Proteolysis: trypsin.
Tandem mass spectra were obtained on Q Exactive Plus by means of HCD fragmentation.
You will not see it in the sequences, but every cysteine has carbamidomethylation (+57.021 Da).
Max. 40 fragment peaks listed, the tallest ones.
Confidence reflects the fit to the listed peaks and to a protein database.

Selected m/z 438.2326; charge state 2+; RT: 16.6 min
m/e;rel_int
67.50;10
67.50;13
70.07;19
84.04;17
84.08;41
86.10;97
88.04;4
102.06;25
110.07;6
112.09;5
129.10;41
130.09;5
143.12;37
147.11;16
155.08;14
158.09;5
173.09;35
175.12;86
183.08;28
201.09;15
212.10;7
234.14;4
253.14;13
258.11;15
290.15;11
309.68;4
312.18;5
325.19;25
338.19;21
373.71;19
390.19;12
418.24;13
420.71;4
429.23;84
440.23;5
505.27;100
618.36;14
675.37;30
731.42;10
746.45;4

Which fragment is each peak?
175.12 -> y1, 290.15 -> y2, 418.24 -> y3, 505.27 -> y4, 253.14 -> y4^2, 618.36 -> y5, 309.68 -> y5^2, 675.37 -> y6, 338.19 -> y6^2, 373.71 -> y7^2, 201.09 -> b2, 258.11 -> b3, 158.09 -> y1-17, 183.08 -> b2-18, 102.06 -> a1, 173.09 -> a2, 429.23 -> prec-18^2, 84.04 -> Imm-E-18, 84.08 -> Imm-K-17, 86.10 -> Imm-L/I, 88.04 -> Imm-D, 112.09 -> Imm-R-17

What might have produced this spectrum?
EAGISKDR
Certainty: 99%
Lower-ranked matches: none in contention